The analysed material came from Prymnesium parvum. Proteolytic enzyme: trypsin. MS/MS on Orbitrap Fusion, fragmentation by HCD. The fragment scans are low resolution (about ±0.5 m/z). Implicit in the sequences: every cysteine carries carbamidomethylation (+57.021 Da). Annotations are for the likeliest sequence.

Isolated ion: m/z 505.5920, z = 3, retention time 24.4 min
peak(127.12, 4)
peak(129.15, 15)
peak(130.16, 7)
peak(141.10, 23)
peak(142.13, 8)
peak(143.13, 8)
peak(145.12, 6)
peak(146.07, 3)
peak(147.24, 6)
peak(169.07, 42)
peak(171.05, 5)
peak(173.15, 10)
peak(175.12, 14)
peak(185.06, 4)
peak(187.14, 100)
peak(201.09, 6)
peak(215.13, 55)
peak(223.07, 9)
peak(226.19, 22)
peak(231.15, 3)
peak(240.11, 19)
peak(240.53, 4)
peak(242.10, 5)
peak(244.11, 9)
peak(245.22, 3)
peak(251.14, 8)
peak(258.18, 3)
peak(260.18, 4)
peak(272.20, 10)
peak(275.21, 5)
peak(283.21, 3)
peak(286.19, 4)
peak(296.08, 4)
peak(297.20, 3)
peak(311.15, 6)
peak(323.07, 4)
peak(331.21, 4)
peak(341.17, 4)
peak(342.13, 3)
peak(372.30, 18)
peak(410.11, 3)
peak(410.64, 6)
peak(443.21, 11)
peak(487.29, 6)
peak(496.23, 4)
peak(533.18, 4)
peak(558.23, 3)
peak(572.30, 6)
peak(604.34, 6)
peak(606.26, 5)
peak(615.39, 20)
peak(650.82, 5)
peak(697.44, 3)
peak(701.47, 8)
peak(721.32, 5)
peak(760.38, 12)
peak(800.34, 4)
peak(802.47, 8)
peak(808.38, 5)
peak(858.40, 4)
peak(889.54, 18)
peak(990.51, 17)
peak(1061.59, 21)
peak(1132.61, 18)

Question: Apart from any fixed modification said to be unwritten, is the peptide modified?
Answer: Negative.

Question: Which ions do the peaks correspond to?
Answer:
129.15,y1-H2O
147.24,y1
187.14,a2
215.13,b2
275.21,y2
286.19,b3
372.30,y3
443.21,y4
615.39,y12(2+)
650.82,y13(2+)
701.47,y6
802.47,y7
889.54,y8
990.51,y9
1061.59,y10
1132.61,y11

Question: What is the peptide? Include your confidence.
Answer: DVAPAATSTEEAPKK (99%)

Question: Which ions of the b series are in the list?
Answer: b2 and b3.

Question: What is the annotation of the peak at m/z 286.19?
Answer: The peak at m/z 286.19 is the ion b3, which here means the first 3 residues (DVA), charge 1+.

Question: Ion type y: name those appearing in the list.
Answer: y1, y2, y3, y4, y6, y7, y8, y9, y10, y11, y12 and y13.